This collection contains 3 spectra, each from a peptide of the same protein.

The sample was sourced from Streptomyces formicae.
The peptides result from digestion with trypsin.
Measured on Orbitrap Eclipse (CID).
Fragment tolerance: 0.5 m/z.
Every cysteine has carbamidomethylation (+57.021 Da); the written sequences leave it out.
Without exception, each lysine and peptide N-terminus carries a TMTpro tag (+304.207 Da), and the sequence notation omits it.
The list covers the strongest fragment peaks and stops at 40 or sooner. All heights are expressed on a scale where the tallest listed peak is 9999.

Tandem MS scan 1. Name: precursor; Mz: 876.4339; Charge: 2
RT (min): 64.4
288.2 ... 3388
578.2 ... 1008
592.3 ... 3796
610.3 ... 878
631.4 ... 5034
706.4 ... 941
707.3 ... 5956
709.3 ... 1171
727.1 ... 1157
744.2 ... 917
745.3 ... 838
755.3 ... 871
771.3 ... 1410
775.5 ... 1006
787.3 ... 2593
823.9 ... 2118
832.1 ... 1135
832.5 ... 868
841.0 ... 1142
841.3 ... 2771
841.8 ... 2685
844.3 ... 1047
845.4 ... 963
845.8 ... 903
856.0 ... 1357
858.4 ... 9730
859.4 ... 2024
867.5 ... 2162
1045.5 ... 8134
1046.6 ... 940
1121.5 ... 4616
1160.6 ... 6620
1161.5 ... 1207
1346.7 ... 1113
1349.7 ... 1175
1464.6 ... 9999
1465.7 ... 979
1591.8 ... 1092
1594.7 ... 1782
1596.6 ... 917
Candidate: TADDGEIDVEDLR - 0.99
Peak identities: 288.2 = y2, 592.3 = b3, 631.4 = y5, 707.3 = b4, 867.5 = precursor-H2O^2, 1045.5 = y9, 1046.6 = y9 isotope, 1121.5 = b8, 1160.6 = y10, 1161.5 = y10 isotope, 1346.7 = y12, 1349.7 = b10, 1464.6 = b11, 1465.7 = b11 isotope

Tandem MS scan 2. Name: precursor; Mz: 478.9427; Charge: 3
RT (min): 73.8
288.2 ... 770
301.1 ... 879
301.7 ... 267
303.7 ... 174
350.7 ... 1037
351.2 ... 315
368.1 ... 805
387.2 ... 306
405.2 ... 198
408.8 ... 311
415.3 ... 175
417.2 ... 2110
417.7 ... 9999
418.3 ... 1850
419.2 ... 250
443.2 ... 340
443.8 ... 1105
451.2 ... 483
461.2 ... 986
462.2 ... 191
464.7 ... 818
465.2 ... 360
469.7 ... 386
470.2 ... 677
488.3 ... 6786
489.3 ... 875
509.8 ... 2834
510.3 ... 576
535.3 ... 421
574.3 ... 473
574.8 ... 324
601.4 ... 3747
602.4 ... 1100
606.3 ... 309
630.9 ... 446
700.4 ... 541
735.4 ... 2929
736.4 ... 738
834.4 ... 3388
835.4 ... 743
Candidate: TEAEVLAELR - 0.99
Peak identities: 288.2 = y2, 301.1 = y5^2, 350.7 = y6^2, 408.8 = b5-H2O^2, 417.2 = y3, 417.7 = b5^2, 470.2 = y4-H2O, 488.3 = y4, 489.3 = y4 isotope, 509.8 = b7^2, 535.3 = b2, 574.3 = b8^2, 601.4 = y5, 602.4 = y5 isotope, 606.3 = b3, 630.9 = b9^2, 700.4 = y6, 735.4 = b4, 736.4 = b4 isotope, 834.4 = b5, 835.4 = b5 isotope

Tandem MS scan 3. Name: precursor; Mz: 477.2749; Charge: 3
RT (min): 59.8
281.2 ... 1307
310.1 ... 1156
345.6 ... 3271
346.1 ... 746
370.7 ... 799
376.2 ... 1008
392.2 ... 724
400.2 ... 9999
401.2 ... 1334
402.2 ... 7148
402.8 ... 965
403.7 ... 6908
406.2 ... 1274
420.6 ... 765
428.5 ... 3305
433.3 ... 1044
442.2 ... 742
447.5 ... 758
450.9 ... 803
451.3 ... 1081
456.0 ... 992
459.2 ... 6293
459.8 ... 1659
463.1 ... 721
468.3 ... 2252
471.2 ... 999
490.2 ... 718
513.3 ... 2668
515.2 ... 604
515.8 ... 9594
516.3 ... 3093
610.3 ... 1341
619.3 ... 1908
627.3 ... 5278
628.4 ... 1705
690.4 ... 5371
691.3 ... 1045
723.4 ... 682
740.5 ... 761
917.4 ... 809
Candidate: NAEALNLPGAR - 0.99
Peak identities: 310.1 = b3^2, 345.6 = b4^2, 370.7 = y7^2, 400.2 = y4, 401.2 = y4 isotope, 402.2 = b5^2, 406.2 = y8^2, 459.2 = b6^2, 490.2 = b2, 513.3 = y5, 515.8 = b7^2, 610.3 = y6-NH3, 619.3 = b3, 627.3 = y6, 690.4 = b4, 691.3 = b4 isotope, 723.4 = y7-NH3, 740.5 = y7, 917.4 = b6

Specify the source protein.
Glycine dehydrogenase (decarboxylating) (gcvP, A0A291Q3R1).

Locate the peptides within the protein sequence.
NAEALNLPGAR (56-66), TEAEVLAELR (67-76), TADDGEIDVEDLR (626-638).

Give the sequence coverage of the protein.
They cover 34 of 962 residues (4%).